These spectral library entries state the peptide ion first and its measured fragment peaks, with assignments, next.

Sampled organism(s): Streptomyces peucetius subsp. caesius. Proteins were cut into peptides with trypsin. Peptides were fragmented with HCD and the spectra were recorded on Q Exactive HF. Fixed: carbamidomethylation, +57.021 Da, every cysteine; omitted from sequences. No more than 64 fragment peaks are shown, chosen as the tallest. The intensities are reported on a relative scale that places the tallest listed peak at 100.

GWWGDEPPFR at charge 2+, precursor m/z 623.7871
    (86.097 | 35)
    (101.071 | 4)
    (102.055 | 6) immonium E
    (110.072 | 16)
    (115.087 | 4)
    (120.081 | 18) immonium F
    (129.102 | 12)
    (130.065 | 9)
    (132.081 | 16)
    (136.076 | 9)
    (141.102 | 37)
    (143.082 | 5)
    (143.118 | 5)
    (155.081 | 4)
    (158.092 | 3) y1-NH3
    (159.092 | 50) immonium W
    (169.097 | 43)
    (169.133 | 3)
    (170.060 | 4)
    (171.112 | 4)
    (173.092 | 5)
    (175.119 | 24) y1
    (187.087 | 10)
    (187.144 | 8)
    (198.087 | 4)
    (201.087 | 8)
    (201.123 | 3)
    (213.087 | 4)
    (215.139 | 5)
    (216.115 | 14) a2
    (224.854 | 6)
    (233.129 | 3)
    (239.095 | 6)
    (240.134 | 26)
    (244.108 | 14) b2
    (246.155 | 4)
    (272.124 | 3)
    (284.124 | 3)
    (341.183 | 5)
    (342.108 | 4)
    (352.199 | 9)
    (369.176 | 18)
    (369.225 | 26)
    (454.265 | 4)
    (456.265 | 3)
    (499.266 | 4) y4-NH3
    (516.294 | 39) y4
    (596.424 | 5)
    (597.287 | 9)
    (645.336 | 12) y5
    (646.352 | 6)
    (650.399 | 100)
    (689.374 | 5)
    (760.361 | 4) y6
    (765.427 | 8)
    (817.384 | 19) y7
    (872.974 | 3)
    (878.512 | 10)
    (879.504 | 4)
    (1003.463 | 11) y8
    (1007.555 | 7)
    (1078.592 | 12)
    (1149.620 | 7)
    (1150.607 | 4)
Match confidence: near certain, 99%

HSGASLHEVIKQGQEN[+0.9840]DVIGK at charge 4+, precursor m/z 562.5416
    (173.128 | 24) int. SL-CO
    (175.119 | 39)
    (185.165 | 11) int. VI-CO
    (186.087 | 11) int. QG
    (186.124 | 33) y2-H2O
    (187.108 | 28) y2-NH3
    (187.144 | 32)
    (201.124 | 28) int. SL
    (204.134 | 100) y2
    (213.160 | 12) int. VI
    (215.139 | 13)
    (224.319 | 10)
    (224.345 | 18)
    (225.099 | 33) b2
    (226.119 | 10)
    (229.117 | 11) int. EV
    (242.186 | 11) int. IK
    (251.149 | 13) int. LH
    (267.110 | 9) int. HE
    (301.511 | 11)
    (304.163 | 11)
    (317.219 | 31) y3
    (336.664 | 10) b7-H2O^2+
    (345.670 | 35) b7^2+
    (353.156 | 9) b4
    (400.231 | 75)
    (401.184 | 13) b8-H2O^2+
    (410.191 | 52) b8^2+
    (416.286 | 12) y4
    (422.179 | 11) b5-H2O
    (440.188 | 15) b5
    (445.729 | 9)
    (450.717 | 12) b9-H2O^2+
    (459.726 | 25) b9^2+
    (507.268 | 10) b10-H2O^2+
    (516.268 | 15) b10^2+
    (525.279 | 14) a6
    (526.362 | 10)
    (531.308 | 9) y5
    (535.264 | 40) b6-H2O
    (536.259 | 15) y10-NH3^2+
    (553.273 | 47) b6
    (558.288 | 16) precursor-NH3^4+
    (605.617 | 9)
    (611.289 | 15) b17^3+
    (646.335 | 15) y6
    (660.366 | 10)
    (702.380 | 13)
    (724.401 | 46)
    (775.395 | 24) y7
    (781.382 | 14)
    (801.339 | 10)
    (839.427 | 9) y15-NH3^2+
    (848.418 | 14)
    (871.460 | 12)
    (908.473 | 11)
    (909.480 | 18)
    (916.427 | 10) b17^2+
    (918.437 | 11) b9
    (922.461 | 12)
    (923.467 | 32)
    (938.499 | 10)
    (960.461 | 21) y9
    (1024.510 | 11)
Match confidence: near certain, 98%

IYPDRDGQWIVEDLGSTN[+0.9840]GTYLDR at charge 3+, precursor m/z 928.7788
    (201.123 | 9) int. VE-CO
    (213.160 | 6) int. IV
    (229.118 | 13) int. VE
    (245.077 | 5) int. ED
    (249.160 | 73) a2
    (272.174 | 6)
    (277.155 | 19) b2
    (290.146 | 6) y2
    (301.512 | 12)
    (317.221 | 6)
    (344.144 | 19) int. VED
    (403.229 | 9) y3
    (414.191 | 7)
    (428.190 | 8)
    (457.229 | 5) int. IVED
    (470.733 | 10)
    (484.733 | 12)
    (534.266 | 7)
    (552.266 | 16)
    (566.268 | 19) b9^2+
    (608.804 | 6)
    (622.804 | 6) b10^2+
    (656.304 | 24)
    (667.338 | 8) y5
    (669.296 | 11) int. PDRDGQ
    (712.333 | 7)
    (724.363 | 98) y6
    (822.380 | 7)
    (827.373 | 6)
    (839.391 | 49) y7
    (855.371 | 18)
    (863.375 | 8)
    (897.419 | 8)
    (898.411 | 7)
    (940.439 | 41) y8
    (945.439 | 19) b8
    (968.458 | 19)
    (1018.433 | 9)
    (1027.466 | 29) y9
    (1049.477 | 8)
    (1066.481 | 11) y10-H2O
    (1067.513 | 13)
    (1084.490 | 100) y10
    (1103.522 | 10) a9
    (1104.540 | 5)
    (1131.525 | 33) b9
    (1148.549 | 7) y20^2+
    (1180.589 | 9)
    (1196.566 | 9)
    (1197.572 | 29) y11
    (1216.601 | 9)
    (1244.612 | 24) b10
    (1245.598 | 17) y22-H2O^2+
    (1254.595 | 13) y22^2+
    (1255.082 | 8)
    (1311.598 | 32)
    (1312.602 | 35) y12
    (1343.664 | 10) b11
    (1441.643 | 17) y13
    (1472.708 | 5) b12
    (1540.715 | 14) y14
    (1587.741 | 19) b13
    (1588.715 | 9)
    (1784.818 | 6)
Match confidence: near certain, 99%